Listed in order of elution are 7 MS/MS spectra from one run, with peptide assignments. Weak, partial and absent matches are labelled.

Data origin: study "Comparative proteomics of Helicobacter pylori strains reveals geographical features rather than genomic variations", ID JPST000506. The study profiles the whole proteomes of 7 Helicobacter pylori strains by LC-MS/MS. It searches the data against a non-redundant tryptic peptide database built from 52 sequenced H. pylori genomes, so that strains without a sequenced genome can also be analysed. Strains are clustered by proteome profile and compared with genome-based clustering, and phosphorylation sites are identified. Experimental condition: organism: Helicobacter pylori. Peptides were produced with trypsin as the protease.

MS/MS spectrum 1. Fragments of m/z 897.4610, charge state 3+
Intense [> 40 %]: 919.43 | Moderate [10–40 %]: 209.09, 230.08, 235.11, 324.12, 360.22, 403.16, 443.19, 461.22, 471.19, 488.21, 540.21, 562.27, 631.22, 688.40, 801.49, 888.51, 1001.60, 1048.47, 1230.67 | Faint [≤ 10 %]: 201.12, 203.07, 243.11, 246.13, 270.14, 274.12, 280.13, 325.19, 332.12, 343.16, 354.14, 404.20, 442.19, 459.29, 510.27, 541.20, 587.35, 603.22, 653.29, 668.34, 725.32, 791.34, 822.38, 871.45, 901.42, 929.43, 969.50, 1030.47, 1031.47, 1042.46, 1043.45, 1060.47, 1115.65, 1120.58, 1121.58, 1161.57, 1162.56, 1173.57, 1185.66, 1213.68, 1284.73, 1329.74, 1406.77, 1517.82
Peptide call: SDLGSVQNQMISTVN[+0.9840]NISITQVNVK
Estimated confidence: probable, 90%
Also possible: SDLGSVQNQMISTVNN[+0.9840]ISITQVNVK (outside chance, 10%)
The fragments leave the site open.
Peaks accounted for (top candidate): 360.22 is y3, 459.29 is y4, 587.35 is y5, 688.40 is y6, 801.49 is y7, 888.51 is y8, 1001.60 is y9, 1115.65 is y10, 1230.67 is y11, 1329.74 is y12, 1517.82 is y14, 203.07 is b2, 929.43 is b9, 1060.47 is b10, 1173.57 is b11, 442.19 is b5-H2O, 1042.46 is b10-H2O, 1043.45 is b10-NH3, 343.16 is int. N[+0.9840]NI

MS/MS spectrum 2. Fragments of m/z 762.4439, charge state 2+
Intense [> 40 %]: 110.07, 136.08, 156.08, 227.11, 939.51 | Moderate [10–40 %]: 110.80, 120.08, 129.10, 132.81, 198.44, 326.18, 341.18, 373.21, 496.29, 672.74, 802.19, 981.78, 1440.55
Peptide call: VGTTLLSATAIGIVAH
Estimated confidence: probable, 90%
Peaks accounted for: 156.08 is y1, 227.11 is y2, 326.18 is y3, 496.29 is y5, 939.51 is y10, 341.18 is b4-H2O, 129.10 is a2, 373.21 is int. GTTL, 110.07 is Imm-H

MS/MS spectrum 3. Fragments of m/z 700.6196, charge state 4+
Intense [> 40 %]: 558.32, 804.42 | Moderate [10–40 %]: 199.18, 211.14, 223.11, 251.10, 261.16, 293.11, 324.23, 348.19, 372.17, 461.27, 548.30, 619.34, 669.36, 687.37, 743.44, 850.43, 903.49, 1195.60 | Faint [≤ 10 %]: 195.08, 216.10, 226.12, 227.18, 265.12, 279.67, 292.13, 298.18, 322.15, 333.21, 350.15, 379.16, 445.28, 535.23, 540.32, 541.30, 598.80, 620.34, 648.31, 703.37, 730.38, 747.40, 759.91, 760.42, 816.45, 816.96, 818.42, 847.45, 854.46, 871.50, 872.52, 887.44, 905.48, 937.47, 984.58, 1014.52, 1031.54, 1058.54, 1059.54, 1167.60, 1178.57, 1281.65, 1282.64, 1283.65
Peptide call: LLWDRYPNHPLLLETSYEPLSNK picked at isotope +1
Estimated confidence: secure, 99%
Peaks accounted for: 261.16 is y2, 348.19 is y3, 461.27 is y4, 558.32 is y5, 279.67 is y5 2+, 687.37 is y6, 850.43 is y7, 937.47 is y8, 227.18 is b2, 847.45 is b6, 1058.54 is b8, 1195.60 is b9, 703.37 is b11 2+, 759.91 is b12 2+, 816.45 is b13 2+, 540.32 is y5-H2O, 541.30 is y5-NH3, 669.36 is y6-H2O, 1178.57 is b9-NH3, 199.18 is a2, 1167.60 is a9, 211.14 is int. PL, 223.11 is int. SY-CO, 251.10 is int. SY, 265.12 is int. YE-CO, 293.11 is int. YE, 298.18 is int. PLS, 324.23 is int. PLL, 760.42 is b12 2+ isotope, 816.96 is b13 2+ isotope, 1059.54 is b8 isotope

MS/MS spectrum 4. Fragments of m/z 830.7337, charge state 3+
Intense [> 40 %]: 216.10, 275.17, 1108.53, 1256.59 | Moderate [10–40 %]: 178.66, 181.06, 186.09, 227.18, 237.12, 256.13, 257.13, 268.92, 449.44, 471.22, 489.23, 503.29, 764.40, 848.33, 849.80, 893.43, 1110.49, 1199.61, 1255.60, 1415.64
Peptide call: SQSSVIIEDIC[+57.0215]FSQEDFVEGAK picked at isotope +2
Estimated confidence: uncertain, 55%
Peaks accounted for: 275.17 is y3, 503.29 is y5, 1256.59 is y11, 216.10 is b2, 489.23 is b5, 471.22 is b5-H2O

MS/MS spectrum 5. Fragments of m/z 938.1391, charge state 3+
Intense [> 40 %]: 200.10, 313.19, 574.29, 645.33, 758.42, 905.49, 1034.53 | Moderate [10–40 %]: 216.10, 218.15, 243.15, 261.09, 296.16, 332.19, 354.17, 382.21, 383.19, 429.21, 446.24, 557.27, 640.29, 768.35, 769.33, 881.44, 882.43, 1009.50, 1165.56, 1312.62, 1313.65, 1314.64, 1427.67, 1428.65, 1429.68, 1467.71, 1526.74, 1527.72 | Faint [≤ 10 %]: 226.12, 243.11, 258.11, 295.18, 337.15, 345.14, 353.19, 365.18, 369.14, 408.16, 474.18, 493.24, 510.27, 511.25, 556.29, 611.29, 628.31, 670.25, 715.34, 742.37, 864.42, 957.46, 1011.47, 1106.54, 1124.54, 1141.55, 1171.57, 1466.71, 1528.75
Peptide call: QALSQEEIKNKVDFM[+15.9949]EFLAQNNAK picked at isotope +1
Estimated confidence: probable, 90%
Peaks accounted for: 218.15 is y2, 332.19 is y3, 446.24 is y4, 574.29 is y5, 645.33 is y6, 758.42 is y7, 905.49 is y8, 1034.53 is y9, 200.10 is b2, 313.19 is b3, 429.21 is y4-NH3, 557.27 is y5-NH3, 628.31 is y6-NH3, 295.18 is b3-H2O, 296.16 is b3-NH3, 382.21 is b4-H2O, 383.19 is b4-NH3, 510.27 is b5-H2O, 511.25 is b5-NH3, 640.29 is b6-NH3, 768.35 is b7-H2O, 769.33 is b7-NH3, 881.44 is b8-H2O, 216.10 is int. SQ, 243.11 is int. QN, 243.15 is int. KN, 258.11 is int. QE, 345.14 is int. SQE, 474.18 is int. SQEE

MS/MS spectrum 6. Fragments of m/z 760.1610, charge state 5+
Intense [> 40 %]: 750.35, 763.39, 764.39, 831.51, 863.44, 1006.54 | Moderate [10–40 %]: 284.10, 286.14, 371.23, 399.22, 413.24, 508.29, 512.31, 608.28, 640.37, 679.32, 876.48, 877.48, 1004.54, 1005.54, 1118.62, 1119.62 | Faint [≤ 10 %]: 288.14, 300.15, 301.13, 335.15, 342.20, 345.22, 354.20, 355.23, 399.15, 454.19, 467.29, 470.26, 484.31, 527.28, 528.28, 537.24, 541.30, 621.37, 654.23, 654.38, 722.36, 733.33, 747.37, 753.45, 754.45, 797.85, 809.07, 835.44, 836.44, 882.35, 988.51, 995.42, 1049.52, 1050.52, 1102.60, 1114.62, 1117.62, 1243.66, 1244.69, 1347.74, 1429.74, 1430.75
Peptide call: unidentified

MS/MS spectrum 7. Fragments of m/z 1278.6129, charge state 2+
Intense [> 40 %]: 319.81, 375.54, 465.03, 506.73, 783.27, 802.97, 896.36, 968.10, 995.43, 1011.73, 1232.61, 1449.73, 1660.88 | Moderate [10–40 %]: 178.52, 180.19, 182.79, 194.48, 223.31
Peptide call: C[+39.9949]EPFEHLVIDTPQDFSGAIIER
Estimated confidence: outside chance, 35%
Peaks accounted for: 783.27 is b6, 896.36 is b7, 995.43 is b8